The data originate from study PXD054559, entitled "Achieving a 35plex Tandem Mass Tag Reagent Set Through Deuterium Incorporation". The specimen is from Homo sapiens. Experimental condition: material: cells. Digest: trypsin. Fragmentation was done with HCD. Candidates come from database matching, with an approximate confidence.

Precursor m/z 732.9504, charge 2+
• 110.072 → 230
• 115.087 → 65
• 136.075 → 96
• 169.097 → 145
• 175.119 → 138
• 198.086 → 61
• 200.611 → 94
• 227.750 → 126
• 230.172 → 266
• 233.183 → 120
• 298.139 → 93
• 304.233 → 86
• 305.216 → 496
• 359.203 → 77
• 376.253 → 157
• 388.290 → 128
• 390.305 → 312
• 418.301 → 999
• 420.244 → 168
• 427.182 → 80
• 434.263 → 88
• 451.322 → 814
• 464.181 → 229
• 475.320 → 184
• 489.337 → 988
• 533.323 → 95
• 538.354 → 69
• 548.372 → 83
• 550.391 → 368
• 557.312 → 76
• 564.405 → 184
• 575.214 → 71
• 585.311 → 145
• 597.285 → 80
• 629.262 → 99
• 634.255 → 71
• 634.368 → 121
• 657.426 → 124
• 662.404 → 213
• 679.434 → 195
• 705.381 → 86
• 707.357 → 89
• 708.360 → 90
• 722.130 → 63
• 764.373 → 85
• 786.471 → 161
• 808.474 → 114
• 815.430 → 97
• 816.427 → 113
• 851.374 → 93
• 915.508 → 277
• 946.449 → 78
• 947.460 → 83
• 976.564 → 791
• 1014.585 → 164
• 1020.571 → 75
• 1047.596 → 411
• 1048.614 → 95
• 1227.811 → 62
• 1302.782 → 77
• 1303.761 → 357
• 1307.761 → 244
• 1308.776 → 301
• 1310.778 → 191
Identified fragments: 451.322 is y1; 550.391 is y2; 679.434 is y3; 808.474 is y4; 976.564 is y6; 1047.596 is y7; 418.301 is b1; 489.337 is b2; 657.426 is b4; 786.471 is b5; 915.508 is b6; 1014.585 is b7; 662.404 is y3-NH3; 390.305 is a1; 169.097 is internal-AP; 298.139 is internal-PAE; 427.182 is internal-PAEE; 305.216 is cleaved tag
ID: [TMTpro]-LAPAEEVK[TMTpro], 0.99
Modifications: a TMTpro tag on the N-terminus and a TMTpro tag on K8
Elemental formula: C54[13C]14H115N11[15N]4O19
Theoretical neutral mass: 1463.8845 Da
Precursor mass error: +1.2 ppm
Share of listed intensity explained: 54%
Backbone bonds with an ion: 6 of 7
From protein: Max-binding protein MNT (MNT, Q99583)
Residues: 201-208
Species: Homo sapiens
Precursor neutral mass: 1463.886 Da